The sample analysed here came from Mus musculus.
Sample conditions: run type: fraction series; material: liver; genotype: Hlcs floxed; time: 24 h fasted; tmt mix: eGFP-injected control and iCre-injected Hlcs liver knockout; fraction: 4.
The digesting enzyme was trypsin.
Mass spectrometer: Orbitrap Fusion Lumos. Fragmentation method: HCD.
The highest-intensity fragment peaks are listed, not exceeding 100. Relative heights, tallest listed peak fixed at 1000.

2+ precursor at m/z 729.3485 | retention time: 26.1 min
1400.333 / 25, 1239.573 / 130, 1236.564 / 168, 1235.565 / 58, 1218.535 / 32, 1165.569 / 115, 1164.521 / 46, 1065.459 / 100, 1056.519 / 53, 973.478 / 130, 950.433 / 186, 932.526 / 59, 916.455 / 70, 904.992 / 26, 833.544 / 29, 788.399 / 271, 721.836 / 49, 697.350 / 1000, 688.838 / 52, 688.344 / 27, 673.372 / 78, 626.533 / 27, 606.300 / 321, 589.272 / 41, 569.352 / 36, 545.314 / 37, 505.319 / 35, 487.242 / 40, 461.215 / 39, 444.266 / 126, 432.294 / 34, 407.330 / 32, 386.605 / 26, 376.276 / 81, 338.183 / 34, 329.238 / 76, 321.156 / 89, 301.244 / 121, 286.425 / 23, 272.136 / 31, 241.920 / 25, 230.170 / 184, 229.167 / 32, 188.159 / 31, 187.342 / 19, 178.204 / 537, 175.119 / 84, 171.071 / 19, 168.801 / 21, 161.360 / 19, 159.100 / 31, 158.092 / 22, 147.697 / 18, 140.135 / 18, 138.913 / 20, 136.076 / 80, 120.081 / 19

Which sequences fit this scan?
(tmt)-VDTQDQGM(ox)YR 99%

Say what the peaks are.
[(136.08, "immonium Y"), (158.09, "y1-NH3"), (175.12, "y1"), (230.17, "whole tag"), (301.24, "a1"), (321.16, "y2-NH3"), (329.24, "b1"), (338.18, "y2"), (444.27, "b2"), (545.31, "b3"), (606.30, "y5-CH4SO"), (673.37, "b4"), (697.35, "precursor-CH4SO 2+"), (788.40, "b5"), (916.46, "b6"), (950.43, "y8-CH4SO"), (973.48, "b7"), (1056.52, "b8-CH4SO"), (1065.46, "y9-CH4SO")]

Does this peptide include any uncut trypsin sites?
There are none.

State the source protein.
Brefeldin A-inhibited guanine nucleotide-exchange protein 1 (Arfgef1, G3X9K3), residues 1660 to 1669.

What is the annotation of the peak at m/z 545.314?
m/z 545.314 is assigned as b3, that is, the first 3 residues (VDT), charge 1+.